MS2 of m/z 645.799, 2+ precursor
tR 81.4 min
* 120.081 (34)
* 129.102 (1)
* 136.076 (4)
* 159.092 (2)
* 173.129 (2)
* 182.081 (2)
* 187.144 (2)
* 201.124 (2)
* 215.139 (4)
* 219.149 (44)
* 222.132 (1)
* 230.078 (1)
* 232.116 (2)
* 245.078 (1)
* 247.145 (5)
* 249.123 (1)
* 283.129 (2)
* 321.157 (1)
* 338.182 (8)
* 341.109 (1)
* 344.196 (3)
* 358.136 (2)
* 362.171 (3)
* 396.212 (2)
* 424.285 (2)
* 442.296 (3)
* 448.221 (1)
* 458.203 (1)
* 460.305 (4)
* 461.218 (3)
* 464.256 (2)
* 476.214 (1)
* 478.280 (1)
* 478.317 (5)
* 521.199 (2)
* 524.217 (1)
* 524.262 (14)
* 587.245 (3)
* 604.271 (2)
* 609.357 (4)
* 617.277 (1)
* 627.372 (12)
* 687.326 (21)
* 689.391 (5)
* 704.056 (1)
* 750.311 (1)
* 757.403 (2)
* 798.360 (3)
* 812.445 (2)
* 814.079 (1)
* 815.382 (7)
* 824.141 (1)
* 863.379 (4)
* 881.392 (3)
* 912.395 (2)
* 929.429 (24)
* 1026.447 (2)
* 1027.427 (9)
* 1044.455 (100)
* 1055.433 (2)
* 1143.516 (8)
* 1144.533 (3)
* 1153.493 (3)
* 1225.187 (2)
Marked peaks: 120.081 = immonium F | 136.076 = immonium Y | 159.092 = immonium W | 182.081 = y1 | 219.149 = a2 | 230.078 = int(DN) | 247.145 = b2 | 321.157 = y2-NH3 | 338.182 = y2 | 358.136 = int(DNQ) | 362.171 = b3 | 448.221 = a4 | 458.203 = b4-H2O | 476.214 = b4 | 521.199 = int(DNQY) | 524.262 = y3 | 587.245 = b5-NH3 | 604.271 = b5 | 687.326 = y4 | 750.311 = b6-NH3 | 798.360 = y5-NH3 | 815.382 = y5 | 912.395 = y6-NH3 | 929.429 = y6 | 1026.447 = y7-H2O | 1027.427 = y7-NH3 | 1044.455 = y7 | 1143.516 = y8
Best candidate: FVDNQYWRY
ID confidence: 99%
Close rivals: none
Modified residues: none
Chemical formula: C62H79N15O16
Calculated mass: 1289.5829 Da
Intensity explained: 77%
Bond coverage: 8 of 8
Taxon: Homo sapiens
Measured neutral mass: 1289.583 Da
Order taken from the database: none

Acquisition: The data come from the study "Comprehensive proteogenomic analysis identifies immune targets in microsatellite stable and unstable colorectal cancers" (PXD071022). Organism(s): Homo sapiens. Experimental condition: material: primary tumor tissue (colon); clinical group: colorectal adenocarcinoma; extract: HLA class I peptides (W6/32 immunoprecipitation). The peptides under study were measured in the absence of a protease digestion step. For these measurements the instrument was Orbitrap Ascend.